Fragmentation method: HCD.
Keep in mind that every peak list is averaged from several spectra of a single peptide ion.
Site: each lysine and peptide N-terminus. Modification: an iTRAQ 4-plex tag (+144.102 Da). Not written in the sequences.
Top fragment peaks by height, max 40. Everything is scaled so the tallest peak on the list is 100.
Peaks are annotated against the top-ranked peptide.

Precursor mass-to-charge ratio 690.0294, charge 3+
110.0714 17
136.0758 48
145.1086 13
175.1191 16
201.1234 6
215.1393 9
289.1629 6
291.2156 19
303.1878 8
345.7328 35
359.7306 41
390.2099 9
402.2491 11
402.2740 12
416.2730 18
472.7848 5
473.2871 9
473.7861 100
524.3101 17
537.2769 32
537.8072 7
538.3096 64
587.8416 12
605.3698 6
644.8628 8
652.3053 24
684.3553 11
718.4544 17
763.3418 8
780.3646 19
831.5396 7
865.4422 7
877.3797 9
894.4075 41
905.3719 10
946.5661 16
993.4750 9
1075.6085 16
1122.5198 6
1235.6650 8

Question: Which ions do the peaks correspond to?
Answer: 175.1191 = y1, 289.1629 = y2, 390.2099 = y3, 537.2769 = y4, 652.3053 = y5, 780.3646 = y6, 894.4075 = y7, 993.4750 = y8, 1122.5198 = y9, 605.3698 = b3, 303.1878 = b3^2+, 718.4544 = b4, 359.7306 = b4^2+, 831.5396 = b5, 416.2730 = b5^2+, 946.5661 = b6, 473.7861 = b6^2+, 1075.6085 = b7, 538.3096 = b7^2+, 587.8416 = b8^2+, 644.8628 = b9^2+, 763.3418 = y6-NH3, 877.3797 = y7-NH3, 684.3553 = prec-NH3^3+, 145.1086 = intact tag

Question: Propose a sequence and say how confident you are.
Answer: MKGLIDEVNQDFTNR (very high)

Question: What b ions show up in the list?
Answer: b3, b4, b5, b6, b7, b8 and b9.

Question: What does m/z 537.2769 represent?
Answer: The ion y4 gives the peak at m/z 537.2769; it corresponds to the last 4 residues (FTNR), charge 1+.

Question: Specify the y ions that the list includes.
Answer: y1, y2, y3, y4, y5, y6, y7, y8 and y9.